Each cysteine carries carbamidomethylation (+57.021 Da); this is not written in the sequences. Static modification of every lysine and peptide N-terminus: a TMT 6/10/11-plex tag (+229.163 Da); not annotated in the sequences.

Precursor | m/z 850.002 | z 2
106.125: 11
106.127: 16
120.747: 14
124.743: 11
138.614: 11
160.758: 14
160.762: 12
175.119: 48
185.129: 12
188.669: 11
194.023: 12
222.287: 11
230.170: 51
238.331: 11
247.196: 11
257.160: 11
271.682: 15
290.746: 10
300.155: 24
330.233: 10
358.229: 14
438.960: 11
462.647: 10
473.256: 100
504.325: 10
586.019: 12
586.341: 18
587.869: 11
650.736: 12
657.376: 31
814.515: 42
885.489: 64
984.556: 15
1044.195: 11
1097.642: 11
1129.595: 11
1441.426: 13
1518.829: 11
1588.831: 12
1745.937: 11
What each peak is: 175.119: y1 +R | 814.515: y7 | 358.229: b1 +Q | 473.256: b2 +D | 586.341: b3 +I | 657.376: b4 +A | 885.489: b6 +LD | 984.556: b7 +V | 1097.642: b8 +L | 257.160: y2-NH3 | 330.233: a1 | 185.129: int(IA) | 300.155: int(DIA) | 230.170: cleaved tag
Possible identities:
1) QDIALDVLNTIVR (confidence 0.99)
Modified residues: only the fixed ones
Monoisotopic mass: 1697.9879 Da
Intensity explained: 60%
Cleavages seen: 8 of 12
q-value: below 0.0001
From protein: Importin-9 (Ipo9, Q9VGP4)
Protein positions: 659-671
Protein's organism: Drosophila melanogaster
Order not shown by the fragments: L5-D6, N9-V12

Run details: The sample comes from Drosophila melanogaster. Sample details: material: whole embryos; time: 3-5 h after egg laying (post-MZT); extract: iPOND streptavidin pull-down of EdU-labelled nascent chromatin; multiplexed conditions: EdU pulse and thymidine chase replicates. The digest was prepared with trypsin. The data were collected using HCD fragmentation.